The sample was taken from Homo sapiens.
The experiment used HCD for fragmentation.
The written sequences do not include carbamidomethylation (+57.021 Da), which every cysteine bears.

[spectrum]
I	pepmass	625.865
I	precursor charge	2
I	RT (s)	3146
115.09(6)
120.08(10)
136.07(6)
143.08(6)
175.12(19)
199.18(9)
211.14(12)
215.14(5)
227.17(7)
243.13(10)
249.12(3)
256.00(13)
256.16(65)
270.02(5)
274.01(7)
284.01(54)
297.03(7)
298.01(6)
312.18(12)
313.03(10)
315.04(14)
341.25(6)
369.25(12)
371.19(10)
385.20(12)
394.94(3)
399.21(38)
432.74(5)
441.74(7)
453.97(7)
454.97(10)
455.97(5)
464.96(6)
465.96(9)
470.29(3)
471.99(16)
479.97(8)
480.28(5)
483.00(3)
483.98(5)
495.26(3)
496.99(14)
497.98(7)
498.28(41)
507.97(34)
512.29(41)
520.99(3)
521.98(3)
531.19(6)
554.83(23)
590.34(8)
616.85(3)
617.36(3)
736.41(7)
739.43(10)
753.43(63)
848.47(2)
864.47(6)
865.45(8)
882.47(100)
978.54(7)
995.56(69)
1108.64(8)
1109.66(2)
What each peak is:
- 115.09: a2+
- 143.08: b2+
- 175.12: y1+
- 199.18: internal IL-CO
- 215.14: internal LE-CO
- 227.17: internal IL
- 243.13: internal LE
- 256.16: b3+
- 312.18: y2+
- 341.25: a4+
- 369.25: b4+
- 371.19: internal LEQ
- 399.21: y3+
- 432.74: y7-H2O++
- 441.74: y7++
- 480.28: b5-H2O+
- 512.29: y4+
- 554.83: y9++
- 590.34: y10++
- 616.85: precursor-H2O++
- 736.41: y6-NH3+
- 739.43: b7+
- 753.43: y6+
- 864.47: y7-H2O+
- 865.45: y7-NH3+
- 882.47: y7+
- 978.54: y8-NH3+
- 995.56: y8+
- 1108.64: y9+
Ranking:
1) AAILEQILSHR, 99%
Elemental formula: C55H95N17O16
Bonds covered: 9 of 10
Precursor neutral mass: 1249.715 Da